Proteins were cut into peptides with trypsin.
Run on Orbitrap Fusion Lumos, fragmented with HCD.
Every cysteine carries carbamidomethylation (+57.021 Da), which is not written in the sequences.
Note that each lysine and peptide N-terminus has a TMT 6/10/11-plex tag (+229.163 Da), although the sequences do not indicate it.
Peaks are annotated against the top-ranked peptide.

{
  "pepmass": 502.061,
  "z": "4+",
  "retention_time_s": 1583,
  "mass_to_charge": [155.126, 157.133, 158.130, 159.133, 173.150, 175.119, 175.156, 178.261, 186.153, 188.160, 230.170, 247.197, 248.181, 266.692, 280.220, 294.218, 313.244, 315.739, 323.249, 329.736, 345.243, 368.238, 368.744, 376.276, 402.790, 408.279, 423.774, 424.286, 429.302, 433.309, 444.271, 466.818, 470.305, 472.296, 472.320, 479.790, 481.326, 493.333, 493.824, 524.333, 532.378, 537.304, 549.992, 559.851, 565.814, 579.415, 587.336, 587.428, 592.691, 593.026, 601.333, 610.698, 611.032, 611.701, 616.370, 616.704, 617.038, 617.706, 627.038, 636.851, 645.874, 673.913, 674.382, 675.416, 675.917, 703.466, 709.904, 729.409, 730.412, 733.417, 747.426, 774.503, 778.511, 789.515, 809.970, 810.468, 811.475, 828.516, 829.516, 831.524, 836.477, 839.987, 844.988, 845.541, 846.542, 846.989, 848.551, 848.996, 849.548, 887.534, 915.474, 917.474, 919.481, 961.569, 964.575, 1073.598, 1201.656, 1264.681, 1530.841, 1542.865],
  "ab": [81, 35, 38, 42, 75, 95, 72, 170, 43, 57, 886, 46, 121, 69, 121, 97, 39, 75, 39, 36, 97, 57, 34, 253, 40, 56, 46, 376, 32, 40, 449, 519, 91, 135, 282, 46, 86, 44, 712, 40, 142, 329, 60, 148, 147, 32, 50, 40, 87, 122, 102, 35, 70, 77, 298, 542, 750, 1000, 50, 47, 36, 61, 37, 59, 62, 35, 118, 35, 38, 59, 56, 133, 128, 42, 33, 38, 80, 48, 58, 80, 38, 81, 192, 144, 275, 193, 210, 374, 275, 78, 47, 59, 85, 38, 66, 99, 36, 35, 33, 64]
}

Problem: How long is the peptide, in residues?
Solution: 12 residues.

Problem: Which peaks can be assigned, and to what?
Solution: 376.276 = y1 +K, 402.790 = y3²⁺ +AK, 466.818 = y5²⁺ +GA, 524.333 = y6²⁺ +D, 559.851 = y7²⁺ +A, 645.874 = y9²⁺ +GD, 674.382 = y10²⁺ +G, 709.904 = y11²⁺ +A, 587.428 = b1 +K, 294.218 = b1²⁺, 329.736 = b2²⁺ +A, 887.534 = b5 +GGD, 444.271 = b5²⁺, 479.790 = b6²⁺ +A, 1073.598 = b7 +D, 537.304 = b7²⁺, 565.814 = b8²⁺ +G, 1201.656 = b9 +A, 601.333 = b9²⁺, 636.851 = b10²⁺ +A, 230.170 = whole tag

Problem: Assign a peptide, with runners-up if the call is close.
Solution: KAGGDADGAAKK (prob. 99%)

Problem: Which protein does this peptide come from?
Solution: 60S ribosomal protein L6 (LOC100770677, A0A3L7HPP8), residues 20 to 31 (shared; other genes: 2).

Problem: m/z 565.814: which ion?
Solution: The peak at m/z 565.814 comes from b8²⁺, that is, the first 8 residues (KAGGDADG), charge 2+.